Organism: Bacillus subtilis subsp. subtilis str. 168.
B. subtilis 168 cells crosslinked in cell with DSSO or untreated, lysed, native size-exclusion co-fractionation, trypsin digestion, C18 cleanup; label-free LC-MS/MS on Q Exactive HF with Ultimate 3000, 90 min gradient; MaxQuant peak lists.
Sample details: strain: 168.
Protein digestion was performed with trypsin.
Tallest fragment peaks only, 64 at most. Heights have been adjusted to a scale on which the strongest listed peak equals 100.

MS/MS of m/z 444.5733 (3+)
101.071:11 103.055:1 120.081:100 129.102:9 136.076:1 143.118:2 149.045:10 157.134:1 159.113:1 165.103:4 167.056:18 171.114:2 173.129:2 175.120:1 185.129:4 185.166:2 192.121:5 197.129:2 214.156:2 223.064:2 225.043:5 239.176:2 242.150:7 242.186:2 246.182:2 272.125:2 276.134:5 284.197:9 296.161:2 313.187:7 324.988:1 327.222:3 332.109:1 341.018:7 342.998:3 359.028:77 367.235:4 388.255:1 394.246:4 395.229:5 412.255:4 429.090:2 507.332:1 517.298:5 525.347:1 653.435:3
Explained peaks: 129.10 (y1-H2O); 517.30 (y5); 246.18 (y2); 388.26 (y4); 159.11 (y3++)
Putative peptide: VSITDDAIEAAVK
Estimated confidence: 0.90
Also possible: none found
PTMs: none; Molecular formula: C57H98N14O22; Calculated mass: 1330.6980 Da; Intensity explained: 5%; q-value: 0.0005; Protein's organism: Bacillus subtilis